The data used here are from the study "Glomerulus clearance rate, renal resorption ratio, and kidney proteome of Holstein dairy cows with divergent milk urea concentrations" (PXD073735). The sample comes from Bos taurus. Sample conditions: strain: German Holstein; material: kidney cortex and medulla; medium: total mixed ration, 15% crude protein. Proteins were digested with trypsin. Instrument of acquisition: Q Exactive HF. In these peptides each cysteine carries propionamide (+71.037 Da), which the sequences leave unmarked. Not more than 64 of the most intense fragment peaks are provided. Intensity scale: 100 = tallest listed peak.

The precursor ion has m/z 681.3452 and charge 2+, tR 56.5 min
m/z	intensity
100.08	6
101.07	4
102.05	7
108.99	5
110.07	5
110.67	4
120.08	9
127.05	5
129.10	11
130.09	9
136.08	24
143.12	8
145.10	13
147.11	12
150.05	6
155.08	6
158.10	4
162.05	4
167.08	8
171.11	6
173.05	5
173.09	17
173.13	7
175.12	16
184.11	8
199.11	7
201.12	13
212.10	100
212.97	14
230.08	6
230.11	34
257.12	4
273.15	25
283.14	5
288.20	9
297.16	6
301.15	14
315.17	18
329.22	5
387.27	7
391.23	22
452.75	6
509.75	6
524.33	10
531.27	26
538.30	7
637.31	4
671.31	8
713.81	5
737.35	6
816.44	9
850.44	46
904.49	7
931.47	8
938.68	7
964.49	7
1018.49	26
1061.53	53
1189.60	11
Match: ATGAPNPNTFPFK
Probability correct: 0.99
Competing matches: none close
Mods: none
Monoisotopic mass: 1360.6776 Da
Explained intensity: 58%
Protein match: Kynurenine/alpha-aminoadipate aminotransferase, mitochondrial (AADAT, Q5E9N4)
Taxon: Bos taurus
Neutral mass: 1360.676 Da
Cleavage: one end was not made by the enzyme
What each peak is:
b3-18: 212.10
y9: 1061.53
y7: 850.44
b3: 230.11
y9^2: 531.27
a4: 273.15
y3: 391.23
b2: 173.09
b4: 301.15
a2: 145.10
y1: 147.11
y1-18: 129.10
y11: 1189.60
y1-17: 130.09
F immonium: 120.08
internal PNPNTF: 671.31
y4: 538.30
y8: 964.49
b2-18: 155.08
b4-18: 283.14
y12-17^2: 637.31